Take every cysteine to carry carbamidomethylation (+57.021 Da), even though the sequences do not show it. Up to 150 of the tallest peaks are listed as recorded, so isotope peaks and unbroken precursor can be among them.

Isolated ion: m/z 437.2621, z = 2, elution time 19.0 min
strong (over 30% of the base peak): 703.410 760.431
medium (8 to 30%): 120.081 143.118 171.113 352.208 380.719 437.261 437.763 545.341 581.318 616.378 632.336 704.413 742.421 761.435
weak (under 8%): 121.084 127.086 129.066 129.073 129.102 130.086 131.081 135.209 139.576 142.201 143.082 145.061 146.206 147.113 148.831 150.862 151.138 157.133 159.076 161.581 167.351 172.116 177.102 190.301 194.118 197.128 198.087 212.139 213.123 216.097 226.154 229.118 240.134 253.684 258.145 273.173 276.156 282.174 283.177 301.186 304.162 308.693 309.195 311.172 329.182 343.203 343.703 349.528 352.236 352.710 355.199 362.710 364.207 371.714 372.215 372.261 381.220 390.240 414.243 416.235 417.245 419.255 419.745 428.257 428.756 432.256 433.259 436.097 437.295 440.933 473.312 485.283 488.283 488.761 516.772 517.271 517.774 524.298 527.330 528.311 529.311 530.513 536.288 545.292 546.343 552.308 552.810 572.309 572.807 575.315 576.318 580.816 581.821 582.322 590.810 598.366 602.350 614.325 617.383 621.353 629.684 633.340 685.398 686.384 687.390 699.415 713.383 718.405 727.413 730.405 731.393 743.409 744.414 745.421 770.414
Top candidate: LGSAIREK
P(correct): 99%
Other contenders: -
PTMs: none
Molecular formula: C37H68N12O12
Theoretical neutral mass: 872.5080 Da
Precursor mass error: +1.9 ppm
Backbone bonds with an ion: 7 of 7
From protein: Nucleolar protein 58 (LOC113501219, A0A7E5WD37)
Ions assigned:
  129.102 y1-H2O
  130.086 y1-NH3
  131.081 int(SA-CO)
  143.118 a2
  145.061 int(GS)
  147.113 y1
  159.076 int(SA)
  171.113 b2
  172.116 b2 iso1
  198.087 int(GSA-H2O)
  216.097 int(GSA)
  240.134 b3-H2O
  258.145 b3
  273.173 y4²⁺
  276.156 y2
  301.186 a4
  308.693 y5²⁺
  309.195 y5²⁺ iso1
  311.172 b4-H2O
  329.182 b4
  343.203 y6-H2O²⁺
  343.703 y6-H2O²⁺ iso1
  352.208 y6²⁺
  352.710 y6²⁺ iso1
  364.207 b7²⁺
  371.714 y7-H2O²⁺
  372.215 y7-H2O²⁺ iso1
  380.719 y7²⁺
  381.220 y7²⁺ iso1
  414.243 y3-H2O
  428.257 prec-H2O²⁺
  428.756 prec-H2O²⁺ iso1
  432.256 y3
  433.259 y3 iso1
  437.261 prec²⁺
  437.763 prec²⁺ iso1
  527.330 y4-H2O
  528.311 y4-NH3
  529.311 y4-NH3 iso1
  545.341 y4
  546.343 y4 iso1
  598.366 b6
  616.378 y5
  617.383 y5 iso1
  685.398 y6-H2O
  686.384 y6-NH3
  687.390 y6-NH3 iso1
  699.415 a7
  703.410 y6
  704.413 y6 iso1
  727.413 b7
  742.421 y7-H2O
  743.409 y7-NH3
  744.414 y7-NH3 iso1
  760.431 y7
  761.435 y7 iso1

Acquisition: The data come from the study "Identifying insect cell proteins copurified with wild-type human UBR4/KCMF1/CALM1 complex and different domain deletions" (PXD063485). Derived from Trichoplusia ni. Experimental condition: strain: High Five cells; material: purified recombinant human UBR4/KCMF1/CALM1 complex with copurified insect proteins; extract: HisTrap affinity and size-exclusion purification. Proteins were cut into peptides with trypsin. MS2 spectra: HCD, acquired on Orbitrap Exploris 480.